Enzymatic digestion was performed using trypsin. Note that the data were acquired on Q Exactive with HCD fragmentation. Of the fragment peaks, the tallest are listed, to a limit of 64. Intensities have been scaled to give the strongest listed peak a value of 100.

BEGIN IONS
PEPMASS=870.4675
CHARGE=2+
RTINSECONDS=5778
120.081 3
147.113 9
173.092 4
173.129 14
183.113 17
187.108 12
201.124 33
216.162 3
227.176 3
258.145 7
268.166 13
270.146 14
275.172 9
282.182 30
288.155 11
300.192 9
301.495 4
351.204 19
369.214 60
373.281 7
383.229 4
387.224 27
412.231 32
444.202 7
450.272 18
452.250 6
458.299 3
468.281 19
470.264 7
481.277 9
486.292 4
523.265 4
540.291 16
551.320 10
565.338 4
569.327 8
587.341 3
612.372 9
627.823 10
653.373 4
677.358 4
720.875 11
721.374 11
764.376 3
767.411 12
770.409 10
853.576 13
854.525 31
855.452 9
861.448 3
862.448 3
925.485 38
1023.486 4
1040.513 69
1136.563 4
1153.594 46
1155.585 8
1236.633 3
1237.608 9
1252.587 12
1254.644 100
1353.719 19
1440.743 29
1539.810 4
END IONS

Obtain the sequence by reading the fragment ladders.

Precursor neutral mass is 1738.920 Da (m/z 870.4675, charge state 2+).

y series, read from the C-terminus, starting from water plus a proton (19.018):
y1 147.113: +128.095 = K
y2 275.172: +128.059 = Q
y3 412.231: +137.059 = H
y4 540.291: +128.060 = Q
y5 653.373: +113.082 = L/I
y6 767.411: +114.038 = N
y8 925.485: +158.074 = possibly A + S, or G + T
y9 1040.513: +115.028 = D
y10 1153.594: +113.081 = L/I
y11 1254.644: +101.050 = T
y12 1353.719: +99.075 = V
y13 1440.743: +87.024 = S
y14 1539.810: +99.067 = V
How far from the last y ion to MH+? 200.12 = possibly L/I + S, or T + V

b ladder from the N-terminus, baseline proton = 1.007:
b2 201.124: +200.117 = possibly L/I + S, or T + V
b3 300.192: +99.068 = V
b4 387.224: +87.032 = S
b5 486.292: +99.068 = V
b6 587.341: +101.049 = T

Putting the steps together: <200.117>VSVTLD<158.074>NLQHQK. This is not a full sequence. Each L may be isoleucine.

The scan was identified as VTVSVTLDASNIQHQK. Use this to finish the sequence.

VT accounts for the 200.117 gap (calc. 200.116).
AS accounts for the 158.074 gap (calc. 158.069).
Its calculated mass is 1738.921 Da, and the precursor gives 1738.920.

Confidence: 0.99
Fragment assignments: 1254.644 is y11, 1040.513 is y9, 369.214 is b4-H2O, 1153.594 is y10, 925.485 is y8, 201.124 is b2, 412.231 is y3, 282.182 is b3-H2O, 1440.743 is y13, 387.224 is b4, 1353.719 is y12, 468.281 is b5-H2O, 183.113 is b2-H2O, 540.291 is y4, 270.146 is internal TVS-H2O, 173.129 is a2, 187.108 is internal VS, 767.411 is y6, 288.155 is internal TVS, 721.374 is y13++ M+1, 720.875 is y13++, 627.823 is y11++, 770.409 is y14++, 300.192 is b3, 147.113 is y1, 1237.608 is y11-NH3, 275.172 is y2, 569.327 is b6-H2O, 258.145 is y2-NH3, 653.373 is y5, 677.358 is y12++, 1136.563 is y10-NH3, 1539.810 is y14, 523.265 is y4-NH3, 486.292 is b5, 1023.486 is y9-NH3, 587.341 is b6, 458.299 is a5, 1236.633 is y11-H2O